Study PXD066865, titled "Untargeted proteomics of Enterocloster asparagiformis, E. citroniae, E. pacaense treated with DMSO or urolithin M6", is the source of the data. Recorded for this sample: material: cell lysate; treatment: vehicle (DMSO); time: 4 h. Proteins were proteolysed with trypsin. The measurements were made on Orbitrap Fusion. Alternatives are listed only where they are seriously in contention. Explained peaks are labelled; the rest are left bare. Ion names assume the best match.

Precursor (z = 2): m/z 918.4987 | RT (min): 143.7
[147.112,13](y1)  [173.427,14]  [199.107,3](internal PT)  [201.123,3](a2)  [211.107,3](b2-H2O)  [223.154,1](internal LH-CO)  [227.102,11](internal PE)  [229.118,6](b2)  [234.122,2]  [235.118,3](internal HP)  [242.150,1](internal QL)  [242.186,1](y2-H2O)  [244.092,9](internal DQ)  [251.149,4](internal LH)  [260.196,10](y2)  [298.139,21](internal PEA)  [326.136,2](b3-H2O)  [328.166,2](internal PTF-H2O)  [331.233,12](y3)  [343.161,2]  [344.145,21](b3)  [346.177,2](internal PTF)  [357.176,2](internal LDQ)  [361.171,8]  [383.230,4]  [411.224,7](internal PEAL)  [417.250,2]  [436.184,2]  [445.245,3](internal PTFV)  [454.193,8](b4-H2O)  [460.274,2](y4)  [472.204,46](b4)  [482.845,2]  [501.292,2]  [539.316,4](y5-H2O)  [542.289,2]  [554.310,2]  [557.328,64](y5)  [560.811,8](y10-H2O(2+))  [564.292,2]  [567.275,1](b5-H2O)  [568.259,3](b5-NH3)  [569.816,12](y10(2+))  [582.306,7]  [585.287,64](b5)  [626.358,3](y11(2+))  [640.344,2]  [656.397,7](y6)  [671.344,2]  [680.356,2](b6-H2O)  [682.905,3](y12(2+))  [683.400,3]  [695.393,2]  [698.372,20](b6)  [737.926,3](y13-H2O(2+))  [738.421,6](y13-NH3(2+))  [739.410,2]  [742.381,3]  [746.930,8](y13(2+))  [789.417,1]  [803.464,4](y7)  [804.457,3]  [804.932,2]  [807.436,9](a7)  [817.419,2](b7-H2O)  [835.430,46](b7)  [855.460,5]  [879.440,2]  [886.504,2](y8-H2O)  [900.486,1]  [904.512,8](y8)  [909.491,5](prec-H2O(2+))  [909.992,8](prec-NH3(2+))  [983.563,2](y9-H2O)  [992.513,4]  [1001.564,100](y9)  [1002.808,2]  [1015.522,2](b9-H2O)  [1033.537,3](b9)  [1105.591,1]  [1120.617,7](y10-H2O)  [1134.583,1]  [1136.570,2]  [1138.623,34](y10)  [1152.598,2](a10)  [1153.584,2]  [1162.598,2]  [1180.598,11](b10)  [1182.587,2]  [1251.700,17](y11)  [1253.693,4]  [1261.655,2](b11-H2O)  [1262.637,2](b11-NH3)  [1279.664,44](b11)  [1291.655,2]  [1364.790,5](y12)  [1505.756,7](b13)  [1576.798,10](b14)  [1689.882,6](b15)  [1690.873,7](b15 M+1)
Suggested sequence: (+27.99)-SLDQLLHPTFVPEALK, probability 60% / S(+27.99)LDQLLHPTFVPEALK, probability 30% / something unlisted, probability 10%
The peaks do not settle the modification site.
Measured neutral mass: 1834.983 Da